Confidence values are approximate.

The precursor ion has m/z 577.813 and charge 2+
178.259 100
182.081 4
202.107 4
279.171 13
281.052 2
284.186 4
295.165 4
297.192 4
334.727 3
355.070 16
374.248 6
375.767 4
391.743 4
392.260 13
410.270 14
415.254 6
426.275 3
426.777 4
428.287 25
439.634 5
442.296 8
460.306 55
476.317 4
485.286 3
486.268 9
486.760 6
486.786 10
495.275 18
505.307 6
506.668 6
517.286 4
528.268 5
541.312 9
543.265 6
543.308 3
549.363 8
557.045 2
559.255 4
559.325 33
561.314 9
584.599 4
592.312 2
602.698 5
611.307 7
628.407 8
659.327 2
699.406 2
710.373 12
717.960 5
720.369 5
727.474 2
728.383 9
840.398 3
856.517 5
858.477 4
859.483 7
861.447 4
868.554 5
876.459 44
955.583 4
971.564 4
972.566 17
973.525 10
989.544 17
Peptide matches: {"KTNTFQGVIF": "99%"}
Theoretical neutral mass: 1153.6132 Da | Share of listed intensity explained: 18% | Backbone bonds with an ion: 4 of 9 | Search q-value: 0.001 | Taxon: Homo sapiens | Precursor neutral mass: 1153.611 Da
Fragment matches: 279.17 (y2); 592.31 (b5); 720.37 (b6); 876.46 (b8); 989.54 (b9); 495.28 (b9 2+); 486.27 (b9-H2O 2+); 486.76 (b9-NH3 2+)

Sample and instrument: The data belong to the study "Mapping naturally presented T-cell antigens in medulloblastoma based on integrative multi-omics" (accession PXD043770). organism=Homo sapiens. Experimental condition: material: brain tumor tissue; clinical group: medulloblastoma; extract: HLA class I immunoprecipitation (W6/32). Prep note: protease digestion skipped. Instrument: Orbitrap Fusion Lumos (fragmentation by CID).